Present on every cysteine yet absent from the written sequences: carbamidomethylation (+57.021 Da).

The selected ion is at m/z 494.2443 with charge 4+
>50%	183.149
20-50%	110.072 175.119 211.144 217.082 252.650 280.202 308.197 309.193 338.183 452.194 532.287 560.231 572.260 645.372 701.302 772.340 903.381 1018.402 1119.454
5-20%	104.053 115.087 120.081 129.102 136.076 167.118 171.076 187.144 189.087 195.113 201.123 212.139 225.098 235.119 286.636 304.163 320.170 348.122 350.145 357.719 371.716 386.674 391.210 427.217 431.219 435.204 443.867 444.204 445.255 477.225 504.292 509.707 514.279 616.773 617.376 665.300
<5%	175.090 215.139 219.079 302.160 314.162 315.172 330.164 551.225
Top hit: LSHPPIPITDMAEHMER
Estimated confidence: confident
Next best: none
PTMs: none; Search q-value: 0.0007; Observed mass: 1972.948 Da; Peptide ends: one end was not made by the enzyme
Assigned peaks:
183.15	internal PI-CO
645.37	b6+
560.23	y9++
772.34	y6+
572.26	y4+
1119.45	y9+
532.29	b5+
110.07	immonium H
701.30	y5+
338.18	b3+
903.38	y7+
211.14	internal PI
308.20	internal PPI
1018.40	y8+
452.19	y7++
175.12	y1+
217.08	internal TD
435.20	y3+
665.30	y11++
104.05	immonium M
320.17	b3-H2O+
509.71	y8++
427.22	internal PITD
617.38	a6+
286.64	y4++
504.29	a5+
235.12	internal HP
348.12	internal TDM
444.20	y11+++ isotope
443.87	y11+++
304.16	y2+
616.77	y10++
167.12	internal PP-CO
371.72	b7++
386.67	y6++
225.10	internal SH
189.09	internal TD-CO
514.28	b5-H2O+
187.14	internal IT-CO
445.26	internal HPPI
195.11	internal PP
201.12	b2+
551.23	y9-H2O++
330.16	internal ITD
215.14	internal IT

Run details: Species in the dataset: Mus musculus and Rattus norvegicus. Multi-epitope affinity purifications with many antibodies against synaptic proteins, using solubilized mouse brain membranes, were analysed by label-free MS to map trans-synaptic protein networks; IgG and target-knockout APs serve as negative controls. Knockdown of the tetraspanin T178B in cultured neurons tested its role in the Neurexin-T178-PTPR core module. Experimental condition: genotype: T178B knockdown (shRNA); treatment: affinity purification with anti-PTPRS; method: Q Exactive HF-X, HCD top25. Proteolysis was carried out with trypsin.